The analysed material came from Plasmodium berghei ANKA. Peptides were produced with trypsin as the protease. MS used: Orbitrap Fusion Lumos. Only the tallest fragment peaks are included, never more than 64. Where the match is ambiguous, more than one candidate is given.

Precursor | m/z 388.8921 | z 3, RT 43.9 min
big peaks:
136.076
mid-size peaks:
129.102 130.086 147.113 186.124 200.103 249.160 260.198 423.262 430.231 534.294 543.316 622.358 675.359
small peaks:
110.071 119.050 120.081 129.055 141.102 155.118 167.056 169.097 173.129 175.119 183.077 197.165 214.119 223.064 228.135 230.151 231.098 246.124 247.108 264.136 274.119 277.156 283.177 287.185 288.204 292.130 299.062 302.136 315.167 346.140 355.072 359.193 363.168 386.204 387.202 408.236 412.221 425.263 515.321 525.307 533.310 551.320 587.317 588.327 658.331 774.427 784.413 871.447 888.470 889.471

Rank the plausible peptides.
KTEALAQYLK (99%)

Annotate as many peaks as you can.
129.10: y1-H2O
130.09: y1-NH3
136.08: immonium Y
147.11: y1
200.10: internal AQ
230.15: b2
231.10: internal TE
249.16: internal YL-CO
260.20: y2
264.14: internal QY-CO
277.16: internal YL
292.13: internal QY
302.14: internal TEA
359.19: b3
363.17: internal AQY
412.22: b4-H2O
423.26: y3
430.23: b4
515.32: a5
525.31: b5-H2O
533.31: y4-H2O
534.29: y4-NH3
543.32: b5
551.32: y4
622.36: y5

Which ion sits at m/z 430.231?
The peak at m/z 430.231 is assigned to b4, which represents the first 4 residues (KTEA), charge 1+.

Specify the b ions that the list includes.
b2, b3, b4 and b5.

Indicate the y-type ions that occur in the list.
y1, y2, y3, y4 and y5.

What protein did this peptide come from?
Erythrocyte membrane protein (PBANKA_0804100, A0A509AJ26), residues 866 to 875.